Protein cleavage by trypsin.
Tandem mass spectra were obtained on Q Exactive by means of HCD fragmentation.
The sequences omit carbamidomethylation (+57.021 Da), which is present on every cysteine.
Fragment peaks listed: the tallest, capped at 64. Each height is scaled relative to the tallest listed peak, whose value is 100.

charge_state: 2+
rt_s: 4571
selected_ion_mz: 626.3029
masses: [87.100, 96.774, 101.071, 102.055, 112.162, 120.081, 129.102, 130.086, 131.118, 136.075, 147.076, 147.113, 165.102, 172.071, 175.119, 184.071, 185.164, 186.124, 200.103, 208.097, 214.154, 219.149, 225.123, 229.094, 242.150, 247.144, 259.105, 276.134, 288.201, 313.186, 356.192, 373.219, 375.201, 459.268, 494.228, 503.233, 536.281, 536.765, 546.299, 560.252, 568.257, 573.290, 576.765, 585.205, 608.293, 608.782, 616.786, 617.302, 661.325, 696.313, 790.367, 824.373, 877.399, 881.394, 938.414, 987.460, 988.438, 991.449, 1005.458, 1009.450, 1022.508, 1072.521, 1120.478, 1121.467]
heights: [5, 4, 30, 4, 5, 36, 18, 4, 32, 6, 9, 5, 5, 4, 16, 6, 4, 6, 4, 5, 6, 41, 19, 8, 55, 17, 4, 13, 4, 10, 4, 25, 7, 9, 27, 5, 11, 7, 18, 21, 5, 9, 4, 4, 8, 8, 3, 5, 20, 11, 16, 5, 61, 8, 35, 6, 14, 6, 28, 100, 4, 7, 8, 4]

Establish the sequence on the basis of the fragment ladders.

Neutral mass 1250.591 Da (precursor m/z 626.3029, 2+).

Here is the y series, read from the C-terminus and starting from water plus a proton (19.018):
y1 175.119: +156.101 = R
y2 288.201: +113.082 = L/I
y4 459.268: +171.067 = a gap that may be G + N (this step gives no order)
y5 546.299: +87.031 = S
y6 661.325: +115.026 = D
y7 790.367: +129.042 = E
y8 877.399: +87.032 = S
y9 1005.458: +128.059 = Q
The whole peptide (MH+) lies 246.14 above the last y ion, matching a gap that may be F + V (this step gives no order)

The b series is read from the N-terminus and starts from a proton (1.007):
b2 247.144: +246.137 = a gap that may be F + V (this step gives no order)
b3 375.201: +128.057 = Q

From these steps alone: [246.137]QSEDS[171.067]LR. Read L as L or I.

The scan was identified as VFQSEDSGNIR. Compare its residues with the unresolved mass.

VF weighs 246.137, for the gap of 246.137.
GN weighs 171.064, for the gap of 171.067.
The whole peptide comes to 1250.589 Da, against 1250.591 measured.

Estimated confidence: 99%
Explained peaks:
  175.119 y1
  288.201 y2
  459.268 y4
  546.299 y5
  661.325 y6
  790.367 y7
  877.399 y8
  1005.458 y9
  503.233 y9 2+
  576.765 y10 2+
  247.144 b2
  375.201 b3
  988.438 y9-NH3
  494.228 y9-H2O 2+
  568.257 y10-NH3 2+
  219.149 a2
  259.105 internal SGN
  101.071 Q immonium
  102.055 E immonium
  120.081 F immonium